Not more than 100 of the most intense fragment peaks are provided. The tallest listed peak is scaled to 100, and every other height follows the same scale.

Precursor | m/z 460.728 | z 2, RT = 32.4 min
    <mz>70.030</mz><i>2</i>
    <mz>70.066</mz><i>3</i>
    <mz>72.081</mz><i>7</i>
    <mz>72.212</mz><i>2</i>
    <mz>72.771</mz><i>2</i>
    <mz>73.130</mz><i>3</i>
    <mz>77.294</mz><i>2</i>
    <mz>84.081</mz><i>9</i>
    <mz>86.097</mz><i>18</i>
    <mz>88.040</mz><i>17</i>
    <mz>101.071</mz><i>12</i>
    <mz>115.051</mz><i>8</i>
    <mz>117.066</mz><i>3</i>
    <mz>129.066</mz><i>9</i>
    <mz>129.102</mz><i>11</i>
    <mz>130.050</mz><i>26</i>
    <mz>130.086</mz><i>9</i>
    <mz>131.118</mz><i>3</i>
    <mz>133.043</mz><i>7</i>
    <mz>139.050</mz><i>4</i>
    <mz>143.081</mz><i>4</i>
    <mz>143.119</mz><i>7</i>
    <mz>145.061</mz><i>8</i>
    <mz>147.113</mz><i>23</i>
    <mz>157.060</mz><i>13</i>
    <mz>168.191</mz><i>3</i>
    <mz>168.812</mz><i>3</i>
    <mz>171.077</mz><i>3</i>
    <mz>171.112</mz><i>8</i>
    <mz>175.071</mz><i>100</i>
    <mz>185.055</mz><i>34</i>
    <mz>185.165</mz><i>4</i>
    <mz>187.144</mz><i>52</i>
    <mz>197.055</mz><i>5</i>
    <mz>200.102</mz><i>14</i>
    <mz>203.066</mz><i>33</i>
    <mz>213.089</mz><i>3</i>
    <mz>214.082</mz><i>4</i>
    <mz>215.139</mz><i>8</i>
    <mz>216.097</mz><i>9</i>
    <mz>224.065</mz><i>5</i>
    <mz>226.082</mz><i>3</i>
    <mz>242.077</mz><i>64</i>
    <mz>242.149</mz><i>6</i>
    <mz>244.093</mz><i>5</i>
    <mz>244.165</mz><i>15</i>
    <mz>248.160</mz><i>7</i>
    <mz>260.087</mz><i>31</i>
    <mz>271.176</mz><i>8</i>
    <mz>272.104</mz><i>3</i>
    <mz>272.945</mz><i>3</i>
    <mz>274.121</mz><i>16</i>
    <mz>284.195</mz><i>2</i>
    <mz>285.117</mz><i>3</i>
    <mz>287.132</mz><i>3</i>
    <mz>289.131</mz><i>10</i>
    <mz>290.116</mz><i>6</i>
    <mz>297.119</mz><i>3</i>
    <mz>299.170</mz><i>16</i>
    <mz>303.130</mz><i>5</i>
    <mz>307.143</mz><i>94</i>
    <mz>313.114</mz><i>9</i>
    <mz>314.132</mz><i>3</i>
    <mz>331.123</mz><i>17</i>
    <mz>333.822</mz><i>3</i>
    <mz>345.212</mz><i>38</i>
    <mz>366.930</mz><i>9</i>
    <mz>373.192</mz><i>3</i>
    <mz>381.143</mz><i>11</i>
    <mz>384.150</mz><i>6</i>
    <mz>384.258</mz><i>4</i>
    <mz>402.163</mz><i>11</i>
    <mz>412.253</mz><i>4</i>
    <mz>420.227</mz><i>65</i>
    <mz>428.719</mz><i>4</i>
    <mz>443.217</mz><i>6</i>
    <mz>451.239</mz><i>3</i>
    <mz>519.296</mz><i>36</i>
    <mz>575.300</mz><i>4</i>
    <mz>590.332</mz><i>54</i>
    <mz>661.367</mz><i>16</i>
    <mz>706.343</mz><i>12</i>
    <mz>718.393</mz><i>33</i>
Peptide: DSGAAVIC(+57.02)K
Conf.: 99%
Not ruled out: -
Modified residues: carbamidomethylation on C8
Formula: C37H65N11O14S
Monoisotopic mass: 919.4433 Da
Explained intensity: 73%
Cleavages seen: 7 of 8
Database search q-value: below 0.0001
Taxon: Bacillus atrophaeus
Observed mass: 919.441 Da
Residues the ladder does not order: D1-S2
Peak assignments: a2 = 175.071, y2 = 307.143, y3 = 420.227, b3-H2O = 242.077, y5 = 590.332, y4 = 519.296, b2-H2O = 185.055, y7 = 718.393, b2 = 203.066, b3 = 260.087, y1 = 147.113, imm. L/I = 86.097, b4 = 331.123, a1 = 88.040, internal-GAAV = 299.170, y6 = 661.367, internal-IC(+57.02) = 274.121, internal-GAA = 200.102, internal-GA-CO = 101.071, y1-H2O = 129.102, b5 = 402.163, y2-H2O = 289.131, y1-NH3 = 130.086, internal-SGA = 216.097, internal-GA = 129.066, imm. K-NH3 = 84.081, b4-H2O = 313.114, internal-SG = 145.061, internal-AV = 171.112, imm. C(cam) = 133.043, imm. V = 72.081, internal-AV-CO = 143.119, internal-AAV = 242.149, b5-H2O = 384.150, y2-NH3 = 290.116, a4 = 303.130, internal-AA = 143.081, internal-SGAA = 287.132, internal-VIC(+57.02) = 373.192, internal-SG-CO = 117.066, internal-AVI = 284.195

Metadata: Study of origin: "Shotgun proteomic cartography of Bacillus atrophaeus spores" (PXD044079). Taxon: Bacillus atrophaeus ATCC 9372. Experimental condition: strain: ATCC 9372; material: spores; extract: SDS-PAGE single band, trypsin digest. enzyme=trypsin. MS instrument: Q Exactive HF.